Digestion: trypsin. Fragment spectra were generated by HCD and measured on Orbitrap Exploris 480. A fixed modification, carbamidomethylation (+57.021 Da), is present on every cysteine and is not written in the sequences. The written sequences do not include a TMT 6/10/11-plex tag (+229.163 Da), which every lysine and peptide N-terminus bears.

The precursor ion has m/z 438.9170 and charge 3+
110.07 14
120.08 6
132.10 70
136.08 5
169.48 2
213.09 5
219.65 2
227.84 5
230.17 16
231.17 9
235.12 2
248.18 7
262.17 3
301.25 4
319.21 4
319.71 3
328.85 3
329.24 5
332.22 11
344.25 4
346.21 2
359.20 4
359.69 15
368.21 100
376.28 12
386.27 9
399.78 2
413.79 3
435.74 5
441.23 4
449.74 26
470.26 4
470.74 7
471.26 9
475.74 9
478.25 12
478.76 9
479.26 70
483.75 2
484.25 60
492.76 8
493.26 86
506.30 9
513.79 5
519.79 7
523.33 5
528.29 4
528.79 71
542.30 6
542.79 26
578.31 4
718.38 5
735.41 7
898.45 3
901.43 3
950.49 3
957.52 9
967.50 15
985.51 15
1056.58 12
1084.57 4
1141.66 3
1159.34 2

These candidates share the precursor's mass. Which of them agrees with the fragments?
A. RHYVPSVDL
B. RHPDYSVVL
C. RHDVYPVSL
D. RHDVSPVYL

B
Count of matched b and y ions: 4 for A, 12 for B, 5 for C and 5 for D.

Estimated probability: 99%
Explained peaks:
| m/z | ion |
|---|---|
| 110.07 | imm. H |
| 132.10 | y1 |
| 136.08 | imm. Y |
| 213.09 | int PD |
| 230.17 | intact tag |
| 231.17 | y2 |
| 235.12 | int HP |
| 262.17 | b2++ |
| 359.20 | b4-H2O++ |
| 359.69 | b4-NH3++ |
| 368.21 | b4++ |
| 386.27 | b1 |
| 441.23 | b5-NH3++ |
| 449.74 | b5++ |
| 484.25 | b6-H2O++ |
| 493.26 | b6++ |
| 506.30 | b2-NH3 |
| 523.33 | b2 |
| 542.79 | b7++ |
| 718.38 | b4-NH3 |
| 735.41 | b4 |
| 957.52 | a6 |
| 967.50 | b6-H2O |
| 985.51 | b6 |
| 1056.58 | a7 |
| 1084.57 | b7 |